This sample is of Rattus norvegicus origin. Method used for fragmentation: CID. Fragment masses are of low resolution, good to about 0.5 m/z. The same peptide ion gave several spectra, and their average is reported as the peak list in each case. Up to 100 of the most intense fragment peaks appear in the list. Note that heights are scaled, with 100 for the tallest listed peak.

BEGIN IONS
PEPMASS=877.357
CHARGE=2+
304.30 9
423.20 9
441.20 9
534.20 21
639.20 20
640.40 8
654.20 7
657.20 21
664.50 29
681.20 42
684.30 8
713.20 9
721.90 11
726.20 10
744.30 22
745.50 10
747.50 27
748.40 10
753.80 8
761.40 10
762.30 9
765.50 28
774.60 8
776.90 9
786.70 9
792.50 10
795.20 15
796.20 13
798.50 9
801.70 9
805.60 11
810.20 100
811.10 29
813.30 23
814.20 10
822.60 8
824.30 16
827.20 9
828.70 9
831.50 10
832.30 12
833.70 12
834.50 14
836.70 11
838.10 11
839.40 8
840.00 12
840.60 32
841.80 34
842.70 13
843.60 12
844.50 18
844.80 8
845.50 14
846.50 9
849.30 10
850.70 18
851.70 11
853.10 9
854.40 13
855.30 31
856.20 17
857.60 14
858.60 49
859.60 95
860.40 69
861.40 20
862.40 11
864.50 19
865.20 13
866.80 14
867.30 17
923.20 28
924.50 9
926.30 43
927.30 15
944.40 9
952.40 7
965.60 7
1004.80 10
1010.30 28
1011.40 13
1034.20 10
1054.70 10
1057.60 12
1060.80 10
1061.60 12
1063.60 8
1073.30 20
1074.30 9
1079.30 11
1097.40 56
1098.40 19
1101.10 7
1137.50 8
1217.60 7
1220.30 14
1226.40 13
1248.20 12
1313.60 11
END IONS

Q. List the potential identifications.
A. Q[Gln->pyro-Glu]LSESESSLEM[Oxidation]DDER - 0.99

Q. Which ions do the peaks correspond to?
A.
| m/z | ion |
|---|---|
| 534.20 | y4 |
| 681.20 | y5 |
| 810.20 | y6 |
| 923.20 | y7 |
| 1010.30 | y8 |
| 1097.40 | y9 |
| 1226.40 | y10 |
| 1313.60 | y11 |
| 721.90 | y12++ |
| 441.20 | b4 |
| 657.20 | b6 |
| 744.30 | b7 |
| 944.40 | b9 |
| 1073.30 | b10 |
| 423.20 | b4-H2O |
| 639.20 | b6-H2O |
| 726.20 | b7-H2O |
| 813.30 | b8-H2O |
| 926.30 | b9-H2O |
| 811.10 | y6 isotope |
| 1011.40 | y8 isotope |
| 1074.30 | b10 isotope |
| 1098.40 | y9 isotope |

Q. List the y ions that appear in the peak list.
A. y4, y5, y6, y7, y8, y9, y10, y11 and y12.